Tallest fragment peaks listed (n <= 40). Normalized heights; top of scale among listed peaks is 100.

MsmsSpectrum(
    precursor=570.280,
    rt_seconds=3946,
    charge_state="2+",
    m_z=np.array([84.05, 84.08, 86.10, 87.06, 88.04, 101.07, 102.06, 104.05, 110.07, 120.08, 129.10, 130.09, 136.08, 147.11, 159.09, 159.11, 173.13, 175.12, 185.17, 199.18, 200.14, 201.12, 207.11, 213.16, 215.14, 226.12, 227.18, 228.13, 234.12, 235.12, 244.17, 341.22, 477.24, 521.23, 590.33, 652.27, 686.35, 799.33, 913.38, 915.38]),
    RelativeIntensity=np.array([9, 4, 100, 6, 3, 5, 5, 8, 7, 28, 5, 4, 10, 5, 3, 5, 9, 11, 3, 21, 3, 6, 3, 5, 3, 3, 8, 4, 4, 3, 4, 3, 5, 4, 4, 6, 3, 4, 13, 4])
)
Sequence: LLNFMC(+57.02)WR
Reliability: confident
Alternative assignments: none found
Modifications: carbamidomethylation on C6 | Formula: C52H78N14O11S2 | Explained intensity: 63% | Cleavages seen: 5 of 7 | Precursor neutral mass: 1138.545 Da
Interpreted peaks: 86.10 [imm L/I], 87.06 [imm N], 104.05 [imm M], 120.08 [imm F], 159.09 [imm W], 175.12 [y(1)], 199.18 [a(2)], 200.14 [internal-LN-CO], 227.18 [b(2)], 228.13 [internal-LN], 341.22 [b(3)], 521.23 [y(3)], 652.27 [y(4)], 913.38 [y(6)]

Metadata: Enzyme: trypsin. Fragmentation type: HCD.